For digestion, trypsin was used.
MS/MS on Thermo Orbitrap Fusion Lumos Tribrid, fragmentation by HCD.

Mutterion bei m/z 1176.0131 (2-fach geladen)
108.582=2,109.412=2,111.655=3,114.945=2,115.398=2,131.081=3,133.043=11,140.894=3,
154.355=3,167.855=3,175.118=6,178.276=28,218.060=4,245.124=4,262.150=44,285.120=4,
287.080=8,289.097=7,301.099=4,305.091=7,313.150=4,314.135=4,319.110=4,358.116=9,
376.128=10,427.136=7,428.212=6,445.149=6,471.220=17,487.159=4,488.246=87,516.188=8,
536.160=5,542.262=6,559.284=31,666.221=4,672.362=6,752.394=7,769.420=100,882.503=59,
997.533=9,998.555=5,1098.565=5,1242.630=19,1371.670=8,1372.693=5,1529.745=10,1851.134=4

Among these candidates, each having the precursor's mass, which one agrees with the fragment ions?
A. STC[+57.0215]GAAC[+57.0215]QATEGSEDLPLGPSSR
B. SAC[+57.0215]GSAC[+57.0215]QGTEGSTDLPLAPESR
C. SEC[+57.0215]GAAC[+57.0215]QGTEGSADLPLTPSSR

The answer is SAC[+57.0215]GSAC[+57.0215]QGTEGSTDLPLAPESR, option B. b and y ions matched: 2 for A, 14 for B and 2 for C.

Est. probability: 0.99
Identified fragments: 131.081 a2, 133.043 Imm-C(cam), 175.118 y1, 218.060 internal-C[+57.0215]G, 245.124 y2-NH3, 262.150 y2, 287.080 internal-C[+57.0215]GS-H2O, 289.097 internal-C[+57.0215]Q, 301.099 b3-H2O, 305.091 internal-C[+57.0215]GS, 314.135 internal-PES, 319.110 b3, 358.116 b4-H2O, 376.128 b4, 445.149 b5-H2O, 471.220 y4-NH3, 488.246 y4, 516.188 b6-H2O, 542.262 y5-NH3, 559.284 y5, 672.362 y6, 752.394 y7-NH3, 769.420 y7, 882.503 y8, 997.533 y9, 1098.565 y10, 1242.630 y12, 1371.670 y13, 1529.745 y15